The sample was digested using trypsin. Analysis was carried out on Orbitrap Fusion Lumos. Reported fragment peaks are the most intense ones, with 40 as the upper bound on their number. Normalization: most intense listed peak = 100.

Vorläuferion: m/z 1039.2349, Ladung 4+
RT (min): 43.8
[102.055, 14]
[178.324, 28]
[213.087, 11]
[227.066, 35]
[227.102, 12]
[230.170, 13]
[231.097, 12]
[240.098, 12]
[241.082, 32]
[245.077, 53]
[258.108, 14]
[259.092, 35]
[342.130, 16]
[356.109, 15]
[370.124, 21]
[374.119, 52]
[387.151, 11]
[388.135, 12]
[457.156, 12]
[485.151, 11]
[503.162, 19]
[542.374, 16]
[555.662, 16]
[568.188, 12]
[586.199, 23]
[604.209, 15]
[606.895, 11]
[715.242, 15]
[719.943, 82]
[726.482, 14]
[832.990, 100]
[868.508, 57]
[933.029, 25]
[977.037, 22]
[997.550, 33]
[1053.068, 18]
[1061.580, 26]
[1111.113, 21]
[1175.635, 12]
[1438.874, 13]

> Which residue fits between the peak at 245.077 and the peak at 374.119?
The gap amounts to 129.042; the matching residue is glutamate (E) at residue mass 129.043.

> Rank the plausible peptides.
(+42.01)-SDEETEQVEEEAQEEEVQEEAPEPEEK(+229.16)PRPK(+229.16), probability 90%

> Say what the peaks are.
y4 at 726.482 | y5²⁺ at 542.374 | y6²⁺ at 606.895 | y8 at 1438.874 | y8²⁺ at 719.943 | y10²⁺ at 832.990 | y10³⁺ at 555.662 | y11²⁺ at 868.508 | y12²⁺ at 933.029 | y13²⁺ at 997.550 | y14²⁺ at 1061.580 | y15²⁺ at 1111.113 | y16²⁺ at 1175.635 | b2 at 245.077 | b3 at 374.119 | b4 at 503.162 | b5 at 604.209 | y14-NH3²⁺ at 1053.068 | b2-H2O at 227.066 | b3-H2O at 356.109 | b4-H2O at 485.151 | b5-H2O at 586.199 | b6-H2O at 715.242 | a1 at 102.055 | internal ET-H2O at 213.087 | internal PE at 227.102 | internal ET at 231.097 | internal EQ-H2O at 240.098 | internal EE-H2O at 241.082 | internal EQ at 258.108 | internal EE at 259.092 | internal EEE-H2O at 370.124 | internal QEE at 387.151 | internal EEE at 388.135 | tag ion at 230.170

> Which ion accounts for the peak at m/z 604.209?
Identity of m/z 604.209: b5 - the first 5 residues (SDEET), charge 1+.